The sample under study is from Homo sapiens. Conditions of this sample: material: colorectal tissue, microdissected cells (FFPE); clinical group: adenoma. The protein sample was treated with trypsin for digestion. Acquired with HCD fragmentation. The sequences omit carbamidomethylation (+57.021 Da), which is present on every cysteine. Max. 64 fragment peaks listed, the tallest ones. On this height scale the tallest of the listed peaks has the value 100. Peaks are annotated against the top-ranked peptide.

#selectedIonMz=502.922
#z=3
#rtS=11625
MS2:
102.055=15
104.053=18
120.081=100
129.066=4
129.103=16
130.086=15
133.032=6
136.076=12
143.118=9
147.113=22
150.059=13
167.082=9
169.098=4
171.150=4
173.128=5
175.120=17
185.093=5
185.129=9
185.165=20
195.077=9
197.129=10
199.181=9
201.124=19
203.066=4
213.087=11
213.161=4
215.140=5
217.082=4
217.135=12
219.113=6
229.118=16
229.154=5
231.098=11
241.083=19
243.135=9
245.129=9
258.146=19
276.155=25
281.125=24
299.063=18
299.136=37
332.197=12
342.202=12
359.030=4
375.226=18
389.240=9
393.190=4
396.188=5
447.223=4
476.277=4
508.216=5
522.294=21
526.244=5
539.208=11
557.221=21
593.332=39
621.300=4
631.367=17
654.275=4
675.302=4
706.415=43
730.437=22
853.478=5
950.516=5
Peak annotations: 102.055 -> a1 | 120.081 -> Imm-F | 129.103 -> y1-18 | 130.086 -> y1-17 | 147.113 -> y1 | 167.082 -> int PS-18 | 185.093 -> int PS | 185.129 -> int LA | 201.124 -> int VE-28 | 217.135 -> int PF-28 | 219.113 -> int AF | 229.118 -> int VE | 231.098 -> a2 | 241.083 -> b2-18 | 245.129 -> int PF | 258.146 -> y2-18 | 276.155 -> y2 | 281.125 -> int PSN-18 | 299.136 -> int PSN | 332.197 -> int FLA | 375.226 -> y3 | 396.188 -> int PSNP | 447.223 -> int AFVE | 522.294 -> y4 | 539.208 -> b5-18 | 557.221 -> b5 | 593.332 -> y5 | 654.275 -> b6 | 706.415 -> y6 | 853.478 -> y7
Peptide call: EEPSNPFLAFVEK (99%)
Elemental formula: C70H103N15O22 | Theoretical neutral mass: 1505.7402 Da | Matched intensity: 66% | Protein: Lysine-specific demethylase 3B (KDM3B, Q7LBC6) | Location: 631-643 | Protein's organism: Homo sapiens | Stretches of unproven order: E1-N5